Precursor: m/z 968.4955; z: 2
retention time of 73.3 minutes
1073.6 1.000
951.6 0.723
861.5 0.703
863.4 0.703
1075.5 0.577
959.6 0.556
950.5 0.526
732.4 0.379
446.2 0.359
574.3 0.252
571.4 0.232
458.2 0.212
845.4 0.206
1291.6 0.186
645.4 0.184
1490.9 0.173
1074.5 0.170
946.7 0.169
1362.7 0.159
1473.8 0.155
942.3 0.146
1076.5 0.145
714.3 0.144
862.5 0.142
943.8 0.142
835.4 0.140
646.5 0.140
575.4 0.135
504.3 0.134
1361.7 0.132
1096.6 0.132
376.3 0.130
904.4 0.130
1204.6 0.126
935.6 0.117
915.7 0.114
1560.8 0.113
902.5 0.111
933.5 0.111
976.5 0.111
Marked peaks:
376.3 → y1
446.2 → b2
504.3 → y2
574.3 → b3
575.4 → y3
645.4 → b4
646.5 → y4
714.3 → b5-H2O
732.4 → b5
835.4 → a6
845.4 → b6-H2O
861.5 → y6
862.5 → y6 13C
863.4 → b6
959.6 → precursor-H2O²⁺
976.5 → y7
1073.6 → y8
1074.5 → y8 13C
1075.5 → b8
1076.5 → b8 13C
1204.6 → y9
1291.6 → y10
1361.7 → b11
1362.7 → y11
1473.8 → y12-NH3
1490.9 → y12
1560.8 → b13
Candidates:
1. [TMT6plex]-TDQASMPDNTAAQK[TMT6plex] [99%]
PTMs: a TMT 6/10/11-plex tag on the N-terminus and a TMT 6/10/11-plex tag on K14 | Chemical formula: C74[13C]8H136N20[15N]2O29S | Calculated monoisotopic mass: 1934.9773 Da | Precursor mass error: -0.5 ppm | Explained intensity: 72% | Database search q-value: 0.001 | Observed mass: 1934.976 Da | Peptide ends: one end was not made by the enzyme | Order not fixed by the main ion series: T1-D2, N9-T10

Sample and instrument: The sample under study is from Homo sapiens. Cleaved with trypsin. Fragmentation by CID; spectra measured on Orbitrap Fusion. Low-resolution MS/MS; allow 0.5 m/z on fragment masses.